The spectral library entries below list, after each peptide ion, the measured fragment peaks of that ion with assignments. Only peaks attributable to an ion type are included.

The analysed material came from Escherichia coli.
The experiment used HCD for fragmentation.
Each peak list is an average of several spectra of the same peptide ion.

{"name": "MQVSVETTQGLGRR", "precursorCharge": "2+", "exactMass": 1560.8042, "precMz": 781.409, "moz": [112.0874, 157.1084, 175.1194, 243.0803, 260.1068, 359.1755, 371.2155, 428.1968, 444.7548, 446.2076, 527.2661, 541.3214, 558.3482, 558.8110, 602.3265, 651.8604, 715.8895, 770.4279, 772.4053, 772.9016, 871.4762, 888.5025, 1000.5192, 1017.5460, 1099.5883, 1116.6116, 1186.6200, 1203.6479, 1285.6873, 1302.7152, 1387.7035], "intensity": [1099, 550, 5140, 1175, 10000, 2584, 725, 1411, 2187, 902, 731, 872, 509, 530, 980, 1573, 833, 830, 5369, 6719, 1482, 1310, 2676, 897, 1097, 428, 3481, 1272, 2322, 825, 1789], "assignment": ["immonium R-NH3", "y1-H2O", "y1", "b2-NH3", "b2", "b3", "y3-NH3", "b4-H2O", "y8(2+)", "b4", "b5-H2O", "y5-NH3", "y5", "y10(2+)", "y11(2+)", "y12(2+)", "y13(2+)", "y7-NH3", "p-H2O(2+)", "p-NH3(2+)", "y8-NH3", "y8", "y9-NH3", "y9", "y10-NH3", "y10", "y11-NH3", "y11", "y12-NH3", "y12", "b13"]}
Conf.: secure

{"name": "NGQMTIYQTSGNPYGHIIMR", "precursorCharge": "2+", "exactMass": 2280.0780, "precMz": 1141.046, "moz": [172.0714, 175.1189, 283.1034, 300.1299, 306.1591, 419.2432, 431.1703, 514.2072, 515.1926, 532.2185, 532.3272, 627.2914, 645.3014, 669.3850, 726.4074, 986.5238, 1157.5883, 1244.6191, 1345.6678, 1456.7000, 1473.7267, 1619.7675, 1636.7886, 1749.8723, 1850.9205, 1981.9581], "intensity": [784, 2355, 1689, 7168, 1962, 2952, 1515, 3291, 986, 1600, 1923, 2737, 657, 1152, 2238, 7441, 2759, 4375, 6104, 1122, 4990, 967, 10000, 2231, 2063, 769], "assignment": ["b2", "y1", "b3-NH3", "b3", "y2", "y3", "b4", "b5-H2O", "b5-NH3", "b5", "y4", "b6-H2O", "b6", "y5", "y6", "y8", "y10", "y11", "y12", "y13-NH3", "y13", "y14-NH3", "y14", "y15", "y16", "y17"]}
Conf.: secure

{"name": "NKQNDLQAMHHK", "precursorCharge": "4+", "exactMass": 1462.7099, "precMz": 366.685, "moz": [104.0532, 110.0716, 129.1024, 130.0864, 147.1128, 226.1195, 243.1459, 266.1610, 267.1425, 284.1719, 312.1580, 340.1435, 371.2021, 421.2303, 486.2309, 538.2595, 552.2698, 600.2716, 623.3060, 734.3365], "intensity": [735, 10000, 7295, 2332, 3403, 825, 828, 2496, 519, 2556, 1080, 652, 833, 1442, 579, 954, 807, 727, 1855, 880], "assignment": ["immonium M", "immonium H", "y1-H2O", "y1-NH3", "y1", "b2-NH3", "b2", "y2-H2O", "y2-NH3", "y2", "y5(2+)", "int. AMH", "b3", "y3", "int. KQND", "y9-H2O(2+)", "y4", "b5", "y5", "y6-NH3"]}
Conf.: secure

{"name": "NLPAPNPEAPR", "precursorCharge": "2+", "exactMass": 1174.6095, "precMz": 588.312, "moz": [102.0553, 112.0872, 158.0926, 173.0924, 175.1191, 183.1493, 200.1394, 201.0871, 211.1445, 228.1344, 272.1704, 283.1409, 285.1569, 325.1876, 343.2083, 390.7038, 426.2229, 474.7491, 569.3051, 683.3458, 780.3999, 851.4371, 948.4903], "intensity": [1074, 608, 824, 634, 4502, 400, 9683, 399, 375, 2064, 1134, 627, 872, 1006, 1055, 5586, 820, 2080, 5566, 978, 6606, 1260, 10000], "assignment": ["immonium E", "immonium R-NH3", "y1-NH3", "int. EA-CO", "y1", "int. LP-CO", "a2", "int. EA", "int. LP", "b2", "y2", "int. APN", "y5(2+)", "b3", "y3", "y7(2+)", "y8(2+)", "y9(2+)", "y5", "y6", "y7", "y8", "y9"]}
Conf.: secure